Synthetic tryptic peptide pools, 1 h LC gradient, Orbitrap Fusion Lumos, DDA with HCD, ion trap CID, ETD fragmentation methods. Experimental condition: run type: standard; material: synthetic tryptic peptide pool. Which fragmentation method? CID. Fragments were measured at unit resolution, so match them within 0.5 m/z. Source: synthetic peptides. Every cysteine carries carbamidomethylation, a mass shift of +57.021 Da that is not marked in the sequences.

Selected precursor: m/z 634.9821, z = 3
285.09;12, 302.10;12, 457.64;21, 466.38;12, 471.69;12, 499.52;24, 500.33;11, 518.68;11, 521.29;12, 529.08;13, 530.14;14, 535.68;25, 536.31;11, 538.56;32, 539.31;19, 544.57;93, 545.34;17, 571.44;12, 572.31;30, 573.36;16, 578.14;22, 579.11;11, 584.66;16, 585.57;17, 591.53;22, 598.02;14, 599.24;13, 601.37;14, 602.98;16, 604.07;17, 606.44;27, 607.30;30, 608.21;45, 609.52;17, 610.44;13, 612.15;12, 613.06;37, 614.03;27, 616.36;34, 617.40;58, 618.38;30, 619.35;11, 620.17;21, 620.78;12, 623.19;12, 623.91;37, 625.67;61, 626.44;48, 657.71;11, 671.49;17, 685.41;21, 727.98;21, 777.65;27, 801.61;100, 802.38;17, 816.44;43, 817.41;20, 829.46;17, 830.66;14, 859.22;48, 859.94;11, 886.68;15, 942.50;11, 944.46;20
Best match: WDFIHM[+15.9949]IQMLYYVK
Match probability: 98%
Lower-ranked matches: none close
Formula: C92H131N19O21S2
Matched intensity: 30%
Cleavages seen: 10 of 13
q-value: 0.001
Observed mass: 1901.924 Da
Residues the ladder does not order: M6-I7, V13-K14
Marked peaks:
302.10  b_2
544.57  b_8²⁺
572.31  y_4
602.98  y_9²⁺
671.49  y_10²⁺
685.41  y_5
727.98  y_11²⁺
801.61  y_12²⁺
816.44  y_6
817.41  y_6 isotope
829.46  b_12²⁺
859.22  y_13²⁺
944.46  y_7